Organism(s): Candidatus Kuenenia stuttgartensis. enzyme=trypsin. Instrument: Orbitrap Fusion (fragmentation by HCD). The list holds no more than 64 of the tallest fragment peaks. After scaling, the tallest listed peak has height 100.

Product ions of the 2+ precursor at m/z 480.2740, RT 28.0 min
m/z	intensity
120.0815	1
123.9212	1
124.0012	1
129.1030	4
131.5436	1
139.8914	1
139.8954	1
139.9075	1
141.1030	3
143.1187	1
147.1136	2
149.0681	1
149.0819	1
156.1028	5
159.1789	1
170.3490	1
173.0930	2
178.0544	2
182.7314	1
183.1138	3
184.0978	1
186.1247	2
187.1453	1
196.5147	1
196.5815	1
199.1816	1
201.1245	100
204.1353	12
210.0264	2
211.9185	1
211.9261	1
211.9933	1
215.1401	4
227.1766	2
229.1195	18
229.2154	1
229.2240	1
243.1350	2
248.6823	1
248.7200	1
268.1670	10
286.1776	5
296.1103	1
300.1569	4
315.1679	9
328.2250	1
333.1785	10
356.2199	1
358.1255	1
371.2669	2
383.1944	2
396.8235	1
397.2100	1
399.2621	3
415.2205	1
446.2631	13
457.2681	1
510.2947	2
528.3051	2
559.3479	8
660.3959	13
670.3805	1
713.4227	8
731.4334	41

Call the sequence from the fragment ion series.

The neutral mass calculated from the precursor m/z 480.2740 and charge 2+ is 958.533 Da.

y ions read from the C-terminal end; the starting point is water plus a proton (19.018):
y1 147.1136: +128.0958 = K
y2 204.1353: +57.0217 = G
y3 333.1785: +129.0432 = E
y4 446.2631: +113.0846 = L/I
y5 559.3479: +113.0848 = L/I
y6 660.3959: +101.0480 = T
y7 731.4334: +71.0375 = A
Taking the last y ion from MH+ leaves 228.11 = perhaps D + L/I, or E + V, or M + P (order unknown)

b series, read from the N-terminus, starting from a proton (1.007):
b2 229.1195: +228.1122 = perhaps D + L/I, or E + V, or M + P (order unknown)
b3 300.1569: +71.0374 = A

Result: {228.1122}ATLLEGK, incomplete where a mass is shown. Mass does not tell L from I, so L stands for either.

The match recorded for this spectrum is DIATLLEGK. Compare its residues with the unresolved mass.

DI weighs 228.111, for the gap of 228.1122.
Whole peptide: calculated 958.534 Da, measured 958.533.

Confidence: 99%
Peak labels:
201.1245,a2
731.4334,y7
229.1195,b2
660.3959,y6
446.2631,y4
204.1353,y2
333.1785,y3
268.1670,internal IAT-H2O
315.1679,y3-H2O
559.3479,y5
713.4227,y7-H2O
286.1776,internal IAT
215.1401,internal TL
300.1569,b3
129.1030,y1-H2O
399.2621,internal IATL
383.1944,b4-H2O
186.1247,y2-H2O
243.1350,internal LE
227.1766,internal LL
147.1136,y1
173.0930,internal AT
328.2250,internal TLL
187.1453,internal TL-CO
199.1816,internal LL-CO
457.2681,internal TLLE
356.2199,internal LLE